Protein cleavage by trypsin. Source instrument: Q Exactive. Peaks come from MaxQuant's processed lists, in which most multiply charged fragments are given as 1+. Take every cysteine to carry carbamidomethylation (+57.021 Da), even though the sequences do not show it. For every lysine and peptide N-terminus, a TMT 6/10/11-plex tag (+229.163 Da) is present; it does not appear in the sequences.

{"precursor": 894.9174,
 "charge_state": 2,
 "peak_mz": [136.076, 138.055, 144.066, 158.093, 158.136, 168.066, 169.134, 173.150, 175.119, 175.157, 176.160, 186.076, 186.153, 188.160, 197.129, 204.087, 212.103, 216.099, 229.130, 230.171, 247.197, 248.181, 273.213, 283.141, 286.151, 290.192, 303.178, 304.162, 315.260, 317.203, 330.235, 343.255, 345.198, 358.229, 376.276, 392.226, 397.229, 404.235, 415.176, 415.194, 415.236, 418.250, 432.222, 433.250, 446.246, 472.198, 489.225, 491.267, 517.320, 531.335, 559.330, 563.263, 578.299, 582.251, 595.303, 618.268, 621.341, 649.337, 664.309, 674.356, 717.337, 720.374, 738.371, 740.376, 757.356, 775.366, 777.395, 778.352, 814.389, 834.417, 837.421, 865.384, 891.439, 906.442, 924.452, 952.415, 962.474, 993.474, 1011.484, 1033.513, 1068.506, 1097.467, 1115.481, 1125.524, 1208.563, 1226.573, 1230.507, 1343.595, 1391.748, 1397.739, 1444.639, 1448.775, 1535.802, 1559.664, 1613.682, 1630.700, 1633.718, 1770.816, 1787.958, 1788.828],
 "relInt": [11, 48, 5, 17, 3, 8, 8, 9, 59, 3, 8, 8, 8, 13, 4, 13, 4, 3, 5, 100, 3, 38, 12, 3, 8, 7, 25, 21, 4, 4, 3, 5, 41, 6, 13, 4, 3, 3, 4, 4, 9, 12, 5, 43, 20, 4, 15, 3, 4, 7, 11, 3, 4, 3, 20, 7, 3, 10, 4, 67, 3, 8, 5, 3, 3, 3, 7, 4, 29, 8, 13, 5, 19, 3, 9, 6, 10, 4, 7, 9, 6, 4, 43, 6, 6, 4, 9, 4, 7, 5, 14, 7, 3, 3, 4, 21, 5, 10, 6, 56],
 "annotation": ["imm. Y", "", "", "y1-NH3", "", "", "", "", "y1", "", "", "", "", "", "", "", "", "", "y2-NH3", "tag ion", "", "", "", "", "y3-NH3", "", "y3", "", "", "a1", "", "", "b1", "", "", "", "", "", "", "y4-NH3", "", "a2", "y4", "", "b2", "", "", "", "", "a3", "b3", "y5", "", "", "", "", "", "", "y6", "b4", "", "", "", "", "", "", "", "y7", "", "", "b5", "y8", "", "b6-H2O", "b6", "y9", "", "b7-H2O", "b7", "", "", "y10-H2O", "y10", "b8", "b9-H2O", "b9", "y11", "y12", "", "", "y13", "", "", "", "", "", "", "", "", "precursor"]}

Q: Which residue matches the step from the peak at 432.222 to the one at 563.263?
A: Subtraction gives 131.041, which matches the residue mass of methionine (M) (131.040).

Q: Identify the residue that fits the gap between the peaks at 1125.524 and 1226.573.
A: Observed 101.049, residue mass 101.048, matched to threonine (T).

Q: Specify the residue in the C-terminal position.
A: Arginine (R)

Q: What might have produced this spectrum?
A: DTLDYSSNTMEGAR
ID confidence: secure, 99%
Alternative assignments: nothing close

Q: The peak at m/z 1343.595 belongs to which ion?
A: Peak m/z 1343.595 -> y12: the last 12 residues (LDYSSNTMEGAR), charge 1+.

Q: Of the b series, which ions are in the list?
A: b1, b2, b3, b4, b5, b6, b7, b8 and b9.

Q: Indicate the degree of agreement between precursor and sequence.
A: Error in ppm: +0.2 (calculated m/z 894.9172).